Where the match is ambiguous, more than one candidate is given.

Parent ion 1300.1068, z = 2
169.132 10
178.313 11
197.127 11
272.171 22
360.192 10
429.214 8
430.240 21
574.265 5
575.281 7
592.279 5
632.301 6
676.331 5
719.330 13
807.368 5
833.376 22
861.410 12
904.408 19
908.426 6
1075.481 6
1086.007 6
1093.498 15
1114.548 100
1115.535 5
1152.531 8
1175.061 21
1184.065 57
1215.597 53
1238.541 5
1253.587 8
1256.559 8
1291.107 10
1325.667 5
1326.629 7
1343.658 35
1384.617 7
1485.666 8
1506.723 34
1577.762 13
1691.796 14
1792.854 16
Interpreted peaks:
169.13 → internal PV-CO
197.13 → internal PV
272.17 → y2+
360.19 → internal PVY
429.21 → b4+
430.24 → y4+
574.27 → b5-H2O+
575.28 → internal PVYSQ
592.28 → b5+
632.30 → y6+
676.33 → internal PVYSQT
719.33 → y7+
807.37 → b7+
833.38 → y8+
904.41 → y9+
908.43 → b8+
1075.48 → b10-H2O+
1086.01 → y20++
1093.50 → b10+
1114.55 → y11+
1175.06 → y22-H2O++
1184.07 → y22++
1215.60 → y12+
1238.54 → b11-H2O+
1256.56 → b11+
1291.11 → p-H2O++
1326.63 → y13-NH3+
1343.66 → y13+
1384.62 → b12+
1485.67 → b13+
1506.72 → y14+
1577.76 → y15+
1691.80 → y16+
1792.85 → y17+
Leading candidate: TMPVYSQTNAYQTPLANSSDGTPR
Chance of being right: 0.99
Mods: none | Molecular formula: C110H171N31O40S | Theoretical neutral mass: 2598.2020 Da | Backbone bonds with an ion: 16 of 23 | Residues whose order the peaks leave open: T1-M2, P3-V4, S6-Q7, P14-L15, S19-D20, G21-T22, P23-R24

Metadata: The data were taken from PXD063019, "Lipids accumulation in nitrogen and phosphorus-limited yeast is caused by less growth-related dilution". The study's record names Yarrowia lipolytica and Rhodotorula toruloides. Proteins were digested with trypsin. Fragmentation used: HCD.